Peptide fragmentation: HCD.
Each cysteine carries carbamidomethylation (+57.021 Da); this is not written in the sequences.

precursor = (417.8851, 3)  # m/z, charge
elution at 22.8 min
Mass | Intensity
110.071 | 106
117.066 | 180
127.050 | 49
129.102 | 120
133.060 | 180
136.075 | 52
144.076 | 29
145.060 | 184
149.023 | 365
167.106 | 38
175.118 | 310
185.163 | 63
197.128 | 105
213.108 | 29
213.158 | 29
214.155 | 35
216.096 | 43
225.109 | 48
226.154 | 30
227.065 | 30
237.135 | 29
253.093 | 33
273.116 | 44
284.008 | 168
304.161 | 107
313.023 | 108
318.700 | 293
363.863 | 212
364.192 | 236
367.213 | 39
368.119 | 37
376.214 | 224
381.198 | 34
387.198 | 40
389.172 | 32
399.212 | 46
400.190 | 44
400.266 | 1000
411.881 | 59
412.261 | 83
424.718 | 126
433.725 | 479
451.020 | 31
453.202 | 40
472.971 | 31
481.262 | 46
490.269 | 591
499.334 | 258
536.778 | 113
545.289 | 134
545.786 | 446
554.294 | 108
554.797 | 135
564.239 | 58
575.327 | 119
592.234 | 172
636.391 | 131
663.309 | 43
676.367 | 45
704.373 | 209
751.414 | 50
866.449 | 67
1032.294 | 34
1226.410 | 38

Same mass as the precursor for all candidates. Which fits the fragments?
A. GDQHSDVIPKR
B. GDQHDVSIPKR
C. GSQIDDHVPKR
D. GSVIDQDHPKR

GSQIDDHVPKR, labeled C. Match counts for b and y ions: 2 for A, 2 for B, 13 for C and 4 for D.

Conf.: firm
Assignments:
  110.071 imm. H
  117.066 a2
  127.050 b2-H2O
  145.060 b2
  175.118 y1
  197.128 internal VP
  216.096 internal SQ
  226.154 internal PK
  237.135 internal HV
  253.093 internal DH
  273.116 b3
  318.700 y5^2+
  367.213 y6-H2O^2+
  368.119 internal DDH
  376.214 y6^2+
  400.266 y3
  411.881 p-H2O^3+
  424.718 y7-H2O^2+
  433.725 y7^2+
  481.262 y8-H2O^2+
  490.269 y8^2+
  499.334 y4
  545.289 y9-H2O^2+
  545.786 y9-NH3^2+
  554.294 y9^2+
  554.797 y9^2+ iso1
  636.391 y5
  751.414 y6
  866.449 y7